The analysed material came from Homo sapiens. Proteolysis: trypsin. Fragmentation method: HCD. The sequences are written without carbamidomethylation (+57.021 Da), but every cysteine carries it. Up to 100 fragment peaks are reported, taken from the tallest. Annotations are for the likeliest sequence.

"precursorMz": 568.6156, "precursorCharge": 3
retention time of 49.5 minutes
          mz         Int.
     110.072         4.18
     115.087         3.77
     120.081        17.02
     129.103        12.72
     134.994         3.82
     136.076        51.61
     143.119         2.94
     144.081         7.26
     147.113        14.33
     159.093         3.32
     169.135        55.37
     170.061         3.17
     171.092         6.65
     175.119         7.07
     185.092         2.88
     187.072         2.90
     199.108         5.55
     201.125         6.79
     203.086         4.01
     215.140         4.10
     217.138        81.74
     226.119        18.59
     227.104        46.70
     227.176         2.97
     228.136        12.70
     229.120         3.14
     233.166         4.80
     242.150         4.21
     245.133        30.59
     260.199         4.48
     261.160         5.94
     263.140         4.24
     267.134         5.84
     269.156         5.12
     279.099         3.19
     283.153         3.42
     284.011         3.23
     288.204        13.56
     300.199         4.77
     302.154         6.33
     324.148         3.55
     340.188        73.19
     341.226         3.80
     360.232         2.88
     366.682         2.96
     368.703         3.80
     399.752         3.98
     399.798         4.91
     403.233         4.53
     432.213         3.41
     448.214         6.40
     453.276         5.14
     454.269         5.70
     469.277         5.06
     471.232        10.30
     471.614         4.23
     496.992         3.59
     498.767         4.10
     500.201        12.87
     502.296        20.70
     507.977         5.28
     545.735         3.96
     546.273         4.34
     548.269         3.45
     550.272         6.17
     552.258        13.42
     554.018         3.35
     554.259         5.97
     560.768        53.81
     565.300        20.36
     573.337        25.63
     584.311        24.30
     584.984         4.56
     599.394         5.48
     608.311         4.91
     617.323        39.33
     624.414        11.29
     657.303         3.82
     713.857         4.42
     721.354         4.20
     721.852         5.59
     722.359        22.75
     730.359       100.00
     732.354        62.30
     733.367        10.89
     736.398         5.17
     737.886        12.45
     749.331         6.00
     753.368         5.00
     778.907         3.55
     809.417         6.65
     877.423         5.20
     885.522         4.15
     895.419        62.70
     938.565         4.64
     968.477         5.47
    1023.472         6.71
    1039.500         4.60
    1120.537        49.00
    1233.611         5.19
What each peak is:
129.103	y1-H2O
136.076	imm(Y)
147.113	y1
199.108	internal PE-CO
217.138	a2
226.119	internal PQ
227.104	internal PE
228.136	internal NL
245.133	b2
260.199	y2
279.099	internal YD
340.188	internal PEL
366.682	y6²⁺
448.214	y7²⁺
471.232	b4
552.258	y9-NH3²⁺
560.768	y9²⁺
565.300	internal PELPQ
584.311	b5
608.311	y10-H2O²⁺
617.323	y5
721.354	y12-H2O²⁺
721.852	y12-NH3²⁺
730.359	y12²⁺
732.354	y6
809.417	b7
895.419	y7
1023.472	y8
1120.537	y9
1233.611	y10
Likeliest peptide: LMPELPQYDQDNLK
Match probability: 98%
Modified residues: none | Molecular formula: C75H118N18O25S | Backbone bonds with an ion: 9 of 13 | Source protein: E3 ubiquitin-protein ligase listerin (LTN1, O94822) | Residues: 1408-1421 | Species: Homo sapiens | Measured neutral mass: 1702.825 Da | Order taken from the database: L1-M2, P3-E4, Q10-N12